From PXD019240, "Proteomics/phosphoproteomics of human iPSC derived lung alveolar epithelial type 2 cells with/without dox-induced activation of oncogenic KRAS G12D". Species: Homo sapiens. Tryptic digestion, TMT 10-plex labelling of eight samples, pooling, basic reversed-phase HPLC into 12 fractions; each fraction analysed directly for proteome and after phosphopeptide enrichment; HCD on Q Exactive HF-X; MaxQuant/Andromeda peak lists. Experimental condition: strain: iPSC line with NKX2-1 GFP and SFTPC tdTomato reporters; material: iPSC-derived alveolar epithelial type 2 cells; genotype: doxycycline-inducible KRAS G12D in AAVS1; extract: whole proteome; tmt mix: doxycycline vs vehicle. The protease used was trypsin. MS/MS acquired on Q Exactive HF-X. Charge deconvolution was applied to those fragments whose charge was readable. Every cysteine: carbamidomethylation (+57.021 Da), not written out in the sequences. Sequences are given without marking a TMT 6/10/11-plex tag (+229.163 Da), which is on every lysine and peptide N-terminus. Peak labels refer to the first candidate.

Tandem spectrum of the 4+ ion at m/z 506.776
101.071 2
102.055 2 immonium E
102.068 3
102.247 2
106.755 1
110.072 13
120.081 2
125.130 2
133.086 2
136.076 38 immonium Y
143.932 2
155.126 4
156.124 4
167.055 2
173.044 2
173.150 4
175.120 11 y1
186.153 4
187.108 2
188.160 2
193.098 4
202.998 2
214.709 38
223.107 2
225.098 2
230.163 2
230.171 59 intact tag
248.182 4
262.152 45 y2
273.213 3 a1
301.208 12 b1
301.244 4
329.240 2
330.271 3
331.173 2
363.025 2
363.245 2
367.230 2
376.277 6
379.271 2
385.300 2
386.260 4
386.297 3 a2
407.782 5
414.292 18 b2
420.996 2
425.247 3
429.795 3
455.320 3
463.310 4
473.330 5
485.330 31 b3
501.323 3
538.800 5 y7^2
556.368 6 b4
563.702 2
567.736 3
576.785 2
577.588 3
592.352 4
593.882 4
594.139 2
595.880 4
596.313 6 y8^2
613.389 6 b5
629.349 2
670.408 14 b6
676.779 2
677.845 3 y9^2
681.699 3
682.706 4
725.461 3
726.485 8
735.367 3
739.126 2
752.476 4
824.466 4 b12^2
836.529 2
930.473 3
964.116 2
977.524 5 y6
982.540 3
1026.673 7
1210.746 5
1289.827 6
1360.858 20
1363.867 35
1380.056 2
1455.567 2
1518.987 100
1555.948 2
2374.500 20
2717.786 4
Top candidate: ALAAGGYDVEKNN(+0.98)SR (very high)
Modifications: deamidation on N13
Formula: C81[13C]8H144N22[15N]2O29
Explained intensity: 39%
Bond coverage: 12 of 14
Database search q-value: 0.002
Protein: Histone H1.5 (H1-5, P16401)
Protein positions: 68-82
Protein's organism: Homo sapiens
Measured neutral mass: 2023.075 Da
Residues whose order the peaks leave open: E10-N12